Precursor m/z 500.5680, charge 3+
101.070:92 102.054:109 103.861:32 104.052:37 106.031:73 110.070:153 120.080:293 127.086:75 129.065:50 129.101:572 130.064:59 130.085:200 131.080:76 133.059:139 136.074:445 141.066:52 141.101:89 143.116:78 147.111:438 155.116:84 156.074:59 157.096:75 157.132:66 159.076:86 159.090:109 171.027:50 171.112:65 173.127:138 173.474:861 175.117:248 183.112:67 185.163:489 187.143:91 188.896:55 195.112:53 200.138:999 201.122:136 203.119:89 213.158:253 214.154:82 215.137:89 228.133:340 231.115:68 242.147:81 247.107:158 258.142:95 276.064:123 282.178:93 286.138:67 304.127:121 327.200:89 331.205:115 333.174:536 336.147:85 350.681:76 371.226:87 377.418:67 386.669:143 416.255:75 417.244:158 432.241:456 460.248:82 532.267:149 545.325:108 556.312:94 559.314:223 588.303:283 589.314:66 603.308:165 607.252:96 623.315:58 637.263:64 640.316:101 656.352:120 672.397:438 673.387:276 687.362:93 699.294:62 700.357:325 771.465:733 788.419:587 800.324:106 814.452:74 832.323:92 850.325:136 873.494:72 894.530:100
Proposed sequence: TPDHWYPADLER (good, 90%)
Modified residues: none; Theoretical neutral mass: 1498.6841 Da; Error: -1.3 ppm; Cleavages seen: 6 of 11
Annotation: 175.12 -> y1, 417.24 -> y3, 532.27 -> y4, 603.31 -> y5, 700.36 -> y6, 350.68 -> y6 2+, 637.26 -> b5, 800.32 -> b6, 171.11 -> a2, 286.14 -> a3, 102.05 -> immonium E, 110.07 -> immonium H, 136.07 -> immonium Y, 159.09 -> immonium W
Apparently also in the isolation window: NIVLVEGVR, 2+, precursor 499.80. Ions: 228.13 -> b2, 327.20 -> b3, 331.21 -> y3, 460.25 -> y4, 559.31 -> y5, 672.40 -> y6, 771.47 -> y7

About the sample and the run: The sample was taken from Labeo rohita. Conditions of this sample: material: intestine tissue; treatment: vehicle (PBS injection); time: 48 hours post infection. Proteolytic enzyme: trypsin. How were the spectra acquired? On Orbitrap Fusion, using HCD.